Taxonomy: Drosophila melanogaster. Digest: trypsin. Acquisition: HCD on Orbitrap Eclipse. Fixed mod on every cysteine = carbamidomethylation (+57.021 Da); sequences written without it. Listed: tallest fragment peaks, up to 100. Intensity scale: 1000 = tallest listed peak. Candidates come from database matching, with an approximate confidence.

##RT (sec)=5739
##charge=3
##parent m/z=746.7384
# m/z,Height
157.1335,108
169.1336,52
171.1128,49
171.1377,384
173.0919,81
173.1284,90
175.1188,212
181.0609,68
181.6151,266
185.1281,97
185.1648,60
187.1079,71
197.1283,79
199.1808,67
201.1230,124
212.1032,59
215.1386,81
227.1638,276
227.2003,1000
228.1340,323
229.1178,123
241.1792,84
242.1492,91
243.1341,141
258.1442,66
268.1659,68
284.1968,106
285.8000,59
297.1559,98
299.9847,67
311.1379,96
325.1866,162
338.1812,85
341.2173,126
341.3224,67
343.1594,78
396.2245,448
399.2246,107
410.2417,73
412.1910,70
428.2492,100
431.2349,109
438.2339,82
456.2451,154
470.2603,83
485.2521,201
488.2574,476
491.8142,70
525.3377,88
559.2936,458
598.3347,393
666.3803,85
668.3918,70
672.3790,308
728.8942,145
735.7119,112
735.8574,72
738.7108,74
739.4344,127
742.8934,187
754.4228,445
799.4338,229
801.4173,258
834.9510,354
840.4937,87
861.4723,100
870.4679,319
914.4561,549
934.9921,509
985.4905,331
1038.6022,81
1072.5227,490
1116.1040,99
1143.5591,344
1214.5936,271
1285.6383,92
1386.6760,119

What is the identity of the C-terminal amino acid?
Residue: arginine (R).

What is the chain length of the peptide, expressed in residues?
22 residues.

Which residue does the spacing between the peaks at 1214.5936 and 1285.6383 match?
The difference is 71.0447, which corresponds to alanine (A), residue mass 71.0371.

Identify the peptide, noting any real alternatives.
- GGLIDIVALTAAASACGVLFYR | 0.99

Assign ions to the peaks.
914.4561  y(7)
1072.5227  y(9)
754.4228  y(6)
598.3347  y(4)
1143.5591  y(10)
985.4905  y(8)
228.1340  b(3)
1214.5936  y(11)
175.1188  y(1)
485.2521  y(3)
456.2451  b(5)
739.4344  b(8)
341.2173  b(4)
1386.6760  y(13)
399.2246  internal GLID
284.1968  internal GLI
428.2492  a(5)
1285.6383  y(12)
338.1812  y(2)
438.2339  b(5)-H2O
668.3918  b(7)

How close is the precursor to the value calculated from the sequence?
The calculated m/z comes out at 746.7366, for an error of +2.5 ppm.

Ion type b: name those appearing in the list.
b3, b4, b5, b7 and b8.

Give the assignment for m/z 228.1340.
That's b(3) at m/z 228.1340, in other words the first 3 residues (GGL), charge 1+.

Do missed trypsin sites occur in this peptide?
No missed sites.